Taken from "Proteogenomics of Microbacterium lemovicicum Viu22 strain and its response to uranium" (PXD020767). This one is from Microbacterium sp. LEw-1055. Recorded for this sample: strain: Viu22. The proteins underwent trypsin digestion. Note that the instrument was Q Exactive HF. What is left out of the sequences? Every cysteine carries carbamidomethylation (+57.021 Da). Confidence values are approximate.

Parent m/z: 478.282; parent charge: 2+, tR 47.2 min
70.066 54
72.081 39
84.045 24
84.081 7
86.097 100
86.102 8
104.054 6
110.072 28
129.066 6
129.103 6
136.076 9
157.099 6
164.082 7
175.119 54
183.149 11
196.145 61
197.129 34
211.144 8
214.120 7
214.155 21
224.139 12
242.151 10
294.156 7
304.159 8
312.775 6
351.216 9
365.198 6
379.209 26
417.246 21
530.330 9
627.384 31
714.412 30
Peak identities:
imm. P 70.066
imm. E-H2O 84.045
imm. L/I 86.097
y1 175.119
int(PI-CO) 183.149
int(PI) 211.144
a2 214.155
b2-H2O 224.139
b2 242.151
y2 304.159
y3 417.246
y4 530.330
y5 627.384
y6 714.412
Top candidate: QLSPILER, probability 99%
Molecular formula: C42H74N12O13
Bonds covered: 6 of 7
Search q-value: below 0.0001
Order not fixed by the main ion series: Q1-L2